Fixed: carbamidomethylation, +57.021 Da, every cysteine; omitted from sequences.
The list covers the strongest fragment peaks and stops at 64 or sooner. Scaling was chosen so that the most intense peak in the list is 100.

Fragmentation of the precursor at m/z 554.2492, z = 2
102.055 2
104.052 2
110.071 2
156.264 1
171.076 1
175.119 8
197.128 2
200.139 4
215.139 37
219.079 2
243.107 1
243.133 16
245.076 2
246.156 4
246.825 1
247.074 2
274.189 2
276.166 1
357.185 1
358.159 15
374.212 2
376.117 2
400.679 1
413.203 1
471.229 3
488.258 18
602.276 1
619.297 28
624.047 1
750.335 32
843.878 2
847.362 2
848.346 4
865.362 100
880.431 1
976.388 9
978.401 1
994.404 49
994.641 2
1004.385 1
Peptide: IEDMMNQAR
Confidence in the match: 0.99
Calculated mass: 1106.4849 Da; Precursor error: -0.9 ppm; Explained intensity: 92%; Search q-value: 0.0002; Observed mass: 1106.484 Da
Labelled peaks: 175.12 = y(1); 246.16 = y(2); 374.21 = y(3); 488.26 = y(4); 619.30 = y(5); 750.34 = y(6); 865.36 = y(7); 994.40 = y(8); 243.13 = b(2); 358.16 = b(3); 357.19 = y(3)-NH3; 471.23 = y(4)-NH3; 602.28 = y(5)-NH3; 976.39 = y(8)-H2O; 215.14 = a(2); 219.08 = internal DM-CO; 243.11 = internal NQ; 245.08 = internal ED; 247.07 = internal DM; 376.12 = internal EDM; 102.06 = imm(E); 104.05 = imm(M)

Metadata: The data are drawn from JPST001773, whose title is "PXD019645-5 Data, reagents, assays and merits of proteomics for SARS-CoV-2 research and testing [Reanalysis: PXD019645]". The protease here was trypsin. Data acquired on Orbitrap Fusion Lumos.